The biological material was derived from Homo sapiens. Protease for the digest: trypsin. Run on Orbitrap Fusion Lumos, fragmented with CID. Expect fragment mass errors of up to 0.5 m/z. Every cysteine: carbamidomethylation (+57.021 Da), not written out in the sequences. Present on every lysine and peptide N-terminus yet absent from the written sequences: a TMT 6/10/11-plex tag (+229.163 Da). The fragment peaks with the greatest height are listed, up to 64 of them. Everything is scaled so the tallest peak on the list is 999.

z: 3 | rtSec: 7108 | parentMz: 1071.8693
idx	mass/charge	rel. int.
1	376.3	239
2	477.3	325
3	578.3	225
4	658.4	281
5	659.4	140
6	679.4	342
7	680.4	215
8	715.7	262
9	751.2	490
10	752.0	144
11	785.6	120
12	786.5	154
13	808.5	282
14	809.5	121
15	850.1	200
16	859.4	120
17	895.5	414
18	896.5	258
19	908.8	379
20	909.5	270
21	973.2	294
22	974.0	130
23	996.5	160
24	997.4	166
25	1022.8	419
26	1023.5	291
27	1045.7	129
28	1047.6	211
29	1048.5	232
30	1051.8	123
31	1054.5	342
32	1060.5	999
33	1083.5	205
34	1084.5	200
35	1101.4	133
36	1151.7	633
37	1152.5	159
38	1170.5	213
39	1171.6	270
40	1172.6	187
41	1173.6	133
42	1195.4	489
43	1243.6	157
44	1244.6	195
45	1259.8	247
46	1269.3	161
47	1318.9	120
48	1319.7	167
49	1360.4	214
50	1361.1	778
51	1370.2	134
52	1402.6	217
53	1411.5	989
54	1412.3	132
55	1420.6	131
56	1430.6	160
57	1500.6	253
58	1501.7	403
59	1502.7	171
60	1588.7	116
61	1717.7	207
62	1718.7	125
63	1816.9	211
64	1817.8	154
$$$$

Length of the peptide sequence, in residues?
27 residues.

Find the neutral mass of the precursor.
First m/z − 1.00728, then × 3: 3212.586 Da.

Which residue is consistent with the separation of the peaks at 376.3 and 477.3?
Difference 101.0, in line with threonine (T) (residue mass 101.0).

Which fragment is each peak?
376.3 -> y1, 477.3 -> y2, 578.3 -> y3, 658.4 -> b4, 659.4 -> b4 isotope, 679.4 -> y4, 751.2 -> b13^2+, 785.6 -> b14-H2O^2+, 786.5 -> b5, 808.5 -> y5, 809.5 -> y5 isotope, 850.1 -> b15-H2O^2+, 859.4 -> b15^2+, 895.5 -> y6, 896.5 -> y6 isotope, 908.8 -> b16^2+, 973.2 -> b17^2+, 996.5 -> y7, 1022.8 -> b18^2+, 1083.5 -> y8, 1170.5 -> y9, 1243.6 -> b10, 1318.9 -> b24^2+, 1500.6 -> b13

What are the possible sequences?
- TDVIQGDDVADAASEVEVSSTSETTTK | 99%

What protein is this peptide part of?
RANBP2-like and GRIP domain-containing protein 1 (RGPD1, P0DJD0), residues 1489 to 1515 (other genes whose proteins hold it: 5).

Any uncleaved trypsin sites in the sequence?
No missed sites.

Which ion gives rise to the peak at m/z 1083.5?
m/z: 1083.5 | Ion: y8 | Description: the last 8 residues (STSETTTK), charge 1+